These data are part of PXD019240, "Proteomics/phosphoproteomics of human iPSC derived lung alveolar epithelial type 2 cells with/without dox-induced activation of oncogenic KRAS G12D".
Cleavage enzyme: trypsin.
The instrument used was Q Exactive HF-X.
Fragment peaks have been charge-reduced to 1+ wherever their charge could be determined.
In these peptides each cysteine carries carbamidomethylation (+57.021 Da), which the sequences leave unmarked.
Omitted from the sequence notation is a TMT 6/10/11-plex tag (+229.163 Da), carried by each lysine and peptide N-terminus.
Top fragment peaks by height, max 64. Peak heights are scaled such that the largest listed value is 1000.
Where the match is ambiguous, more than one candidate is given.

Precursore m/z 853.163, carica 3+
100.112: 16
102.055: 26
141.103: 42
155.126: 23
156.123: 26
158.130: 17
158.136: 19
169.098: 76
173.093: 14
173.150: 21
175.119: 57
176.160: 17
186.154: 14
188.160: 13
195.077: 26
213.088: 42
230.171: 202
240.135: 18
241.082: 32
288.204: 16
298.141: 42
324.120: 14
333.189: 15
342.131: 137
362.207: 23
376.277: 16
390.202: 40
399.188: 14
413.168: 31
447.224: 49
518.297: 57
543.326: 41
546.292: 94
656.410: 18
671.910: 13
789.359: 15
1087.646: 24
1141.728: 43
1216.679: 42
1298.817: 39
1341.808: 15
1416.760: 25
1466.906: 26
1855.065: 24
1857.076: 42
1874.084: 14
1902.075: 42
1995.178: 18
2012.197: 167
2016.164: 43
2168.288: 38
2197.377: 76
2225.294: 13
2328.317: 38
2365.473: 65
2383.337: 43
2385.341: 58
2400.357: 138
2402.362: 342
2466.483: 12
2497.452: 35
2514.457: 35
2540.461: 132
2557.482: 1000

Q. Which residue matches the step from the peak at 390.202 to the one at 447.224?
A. With a residue mass of 57.021, glycine (G) matches the gap of 57.022.

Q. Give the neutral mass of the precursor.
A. 2556.467 Da, obtained as 3 × (m/z − 1.00728).

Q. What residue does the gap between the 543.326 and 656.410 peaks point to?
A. The two peaks differ by 113.084; this matches leucine or isoleucine (L/I), residue mass 113.084.

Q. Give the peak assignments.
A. 175.119 y1 | 333.189 y3 | 543.326 y5 | 656.410 y6 | 1141.728 y8 | 1341.808 y10 | 2012.197 y14 | 2168.288 y16 | 390.202 b1 | 447.224 b2 | 546.292 b3 | 1087.646 b6 | 1216.679 b7 | 1416.760 b9 | 1902.075 b11 | 2225.294 b14 | 1995.178 y14-NH3 | 362.207 a1 | 518.297 a3 | 1874.084 a11 | 2557.482 prec | 102.055 immonium E | 230.171 tag ion

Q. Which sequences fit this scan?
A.
* CGVPKSEAEQKLPLGTR - secure, 99%

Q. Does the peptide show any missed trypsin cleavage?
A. Missed cleavage count: 2; located after K5 and K11.

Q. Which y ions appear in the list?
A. y1, y3, y5, y6, y8, y10, y14 and y16.

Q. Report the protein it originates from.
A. RNA-binding protein 10 (RBM10, P98175), residues 236 to 252.

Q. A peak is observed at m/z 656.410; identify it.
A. mz=656.410; ion=y6; description=the last 6 residues (LPLGTR), charge 1+